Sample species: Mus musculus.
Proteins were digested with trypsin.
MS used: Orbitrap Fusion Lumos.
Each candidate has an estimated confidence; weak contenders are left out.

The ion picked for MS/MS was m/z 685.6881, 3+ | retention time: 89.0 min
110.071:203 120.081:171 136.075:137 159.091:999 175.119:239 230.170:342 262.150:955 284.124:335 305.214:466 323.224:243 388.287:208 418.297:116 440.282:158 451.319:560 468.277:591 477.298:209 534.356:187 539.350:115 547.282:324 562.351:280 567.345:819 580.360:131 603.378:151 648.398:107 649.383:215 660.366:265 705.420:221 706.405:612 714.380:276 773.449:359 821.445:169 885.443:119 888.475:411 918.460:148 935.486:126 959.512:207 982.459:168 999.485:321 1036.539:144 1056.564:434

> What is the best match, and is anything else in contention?
#1 (+304.21)-YVM(+15.99)GNNPADLLAVDSR | secure, 99%

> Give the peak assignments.
136.075 [Imm-Y], 175.119 [y1], 262.150 [y2], 284.124 [int(PAD)], 305.214 [whole tag], 440.282 [a1], 468.277 [b1], 539.350 [a2], 547.282 [y5], 567.345 [b2], 660.366 [y6], 714.380 [b3], 773.449 [y7], 821.445 [b5-CH4SO], 885.443 [b5], 888.475 [y8], 935.486 [b6-CH4SO], 959.512 [y9], 982.459 [b6-NH3], 999.485 [b6], 1056.564 [y10]

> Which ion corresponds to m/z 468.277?
For m/z 468.277, the assignment is b1: the first residue (Y), charge 1+.

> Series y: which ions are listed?
y1, y2, y5, y6, y7, y8, y9 and y10.